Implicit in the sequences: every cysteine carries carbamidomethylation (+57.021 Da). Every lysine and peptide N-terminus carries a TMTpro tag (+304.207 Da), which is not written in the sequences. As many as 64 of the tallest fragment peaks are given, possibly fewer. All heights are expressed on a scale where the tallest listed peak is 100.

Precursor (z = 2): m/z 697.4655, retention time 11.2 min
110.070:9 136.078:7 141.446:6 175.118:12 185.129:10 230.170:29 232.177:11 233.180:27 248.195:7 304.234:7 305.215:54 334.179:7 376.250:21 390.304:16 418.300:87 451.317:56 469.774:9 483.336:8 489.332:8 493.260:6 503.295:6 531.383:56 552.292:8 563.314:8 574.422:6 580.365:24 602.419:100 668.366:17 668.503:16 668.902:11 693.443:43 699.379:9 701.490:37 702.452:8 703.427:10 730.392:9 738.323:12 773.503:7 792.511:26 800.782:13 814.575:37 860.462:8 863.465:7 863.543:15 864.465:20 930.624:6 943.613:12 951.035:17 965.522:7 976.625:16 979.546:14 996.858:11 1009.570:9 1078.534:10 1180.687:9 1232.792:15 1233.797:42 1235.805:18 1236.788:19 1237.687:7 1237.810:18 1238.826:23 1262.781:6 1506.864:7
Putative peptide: LIAVLEK (50%); else LLAVLEK (50%)
Observed mass: 1392.916 Da
Assigned peaks, assuming the first:
  602.419 b3
  418.300 b1
  531.383 b2
  451.317 y1
  305.215 intact tag
  693.443 y3
  701.490 b4
  814.575 b5
  792.511 y4
  580.365 y2
  390.304 a1
  976.625 y6
  863.543 y5
  943.613 b6
  185.129 int(IA)
  574.422 a3

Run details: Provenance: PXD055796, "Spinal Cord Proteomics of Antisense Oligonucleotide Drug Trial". organism=Homo sapiens. Digestion was done with trypsin. The mass spectrometer used was Orbitrap Astral, with HCD as the fragmentation method.